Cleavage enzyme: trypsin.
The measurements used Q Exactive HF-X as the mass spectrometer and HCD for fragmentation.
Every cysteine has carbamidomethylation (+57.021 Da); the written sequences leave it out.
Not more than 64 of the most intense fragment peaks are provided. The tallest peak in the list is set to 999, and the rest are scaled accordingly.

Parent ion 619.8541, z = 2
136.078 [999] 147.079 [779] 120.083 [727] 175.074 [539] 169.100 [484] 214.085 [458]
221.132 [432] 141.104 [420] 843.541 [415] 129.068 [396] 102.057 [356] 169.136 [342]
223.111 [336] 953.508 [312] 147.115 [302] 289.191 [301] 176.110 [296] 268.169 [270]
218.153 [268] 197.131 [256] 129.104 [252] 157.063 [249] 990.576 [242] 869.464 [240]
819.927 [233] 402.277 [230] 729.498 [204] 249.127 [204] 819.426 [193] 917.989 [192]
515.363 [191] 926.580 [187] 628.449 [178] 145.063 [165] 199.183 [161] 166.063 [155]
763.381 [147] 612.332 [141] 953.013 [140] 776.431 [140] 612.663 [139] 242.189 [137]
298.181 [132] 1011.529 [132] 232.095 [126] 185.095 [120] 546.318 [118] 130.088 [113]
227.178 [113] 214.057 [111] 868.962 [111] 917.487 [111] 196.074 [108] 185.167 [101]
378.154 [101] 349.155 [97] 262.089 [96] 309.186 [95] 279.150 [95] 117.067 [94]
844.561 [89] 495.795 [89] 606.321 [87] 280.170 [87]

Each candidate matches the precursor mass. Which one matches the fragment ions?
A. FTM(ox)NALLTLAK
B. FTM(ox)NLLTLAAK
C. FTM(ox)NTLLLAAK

C, namely FTM(ox)NTLLLAAK. Matched b and y ions per candidate: 8 for A, 10 for B and 12 for C.

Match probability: 0.99
What each peak is:
immonium F 120.083
a2+ 221.132
y8+ 843.541
y1+ 147.115
y3+ 289.191
y2+ 218.153
y1-H2O+ 129.104
y9+ 990.576
y4+ 402.277
y7+ 729.498
b2+ 249.127
b7-H2O+ 819.426
y5+ 515.363
y9-CH4SO+ 926.580
y6+ 628.449
y10++ 546.318
y1-NH3+ 130.088
b3-H2O+ 378.154
y9++ 495.795